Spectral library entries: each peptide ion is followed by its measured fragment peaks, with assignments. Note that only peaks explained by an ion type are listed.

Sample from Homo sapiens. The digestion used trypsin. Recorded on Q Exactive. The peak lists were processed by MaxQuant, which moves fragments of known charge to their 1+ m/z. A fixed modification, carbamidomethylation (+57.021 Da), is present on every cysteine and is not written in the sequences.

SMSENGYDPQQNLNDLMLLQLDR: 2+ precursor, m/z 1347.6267
175.118 <39> y1
226.118 <17> PQ internal
354.174 <24> PQQ internal
403.229 <20> y3
531.288 <84> y4
644.365 <70> y5
757.453 <100> y6
888.494 <28> y7
905.976 <23> y15++
1001.575 <30> y8
1116.597 <34> y9
1457.771 <35> y12
1810.956 <39> y15
Assignment confidence: 99%

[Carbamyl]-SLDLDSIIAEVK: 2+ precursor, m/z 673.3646
103.052 <13> a1
131.047 <37> b1
147.114 <30> y1
173.131 <71> SI-CO internal
201.126 <53> SI internal
226.121 <48> b2-H2O
229.121 <34> LD internal
244.131 <16> b2
246.185 <35> y2
298.144 <17> LDS-H2O internal
314.175 <12> IAE internal
316.154 <100> LDS internal
357.217 <15> y3-H2O
359.161 <49> b3
375.226 <16> y3
446.266 <44> y4
457.237 <6> LDLD internal
472.245 <7> b4
559.353 <34> y5
759.471 <55> y7
874.497 <92> y8
987.583 <28> y9
1102.612 <65> y10
Assignment confidence: 90%

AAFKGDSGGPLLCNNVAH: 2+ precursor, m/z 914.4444
110.072 <40> Imm-H
115.087 <3> a2
120.081 <55> Imm-F
143.081 <3> b2
156.076 <100> y1
209.103 <12> y2-H2O
227.114 <48> y2
275.080 <4> CN internal
276.171 <33> FK internal
326.182 <3> y3
389.123 <4> CNN internal
440.220 <4> y4
475.266 <7> b5
554.264 <7> y5
590.293 <11> b6
714.293 <22> y6
791.363 <10> b9
827.386 <16> y7
973.508 <4> a11
1001.498 <10> b11
1037.517 <13> y9
1094.534 <11> y10
1114.582 <14> b12
1151.556 <16> y11
1238.586 <20> y12
1353.625 <4> y13
1393.604 <3> y14-NH3
1410.626 <32> y14
1538.730 <20> y15
1685.805 <11> y16
Assignment confidence: 99%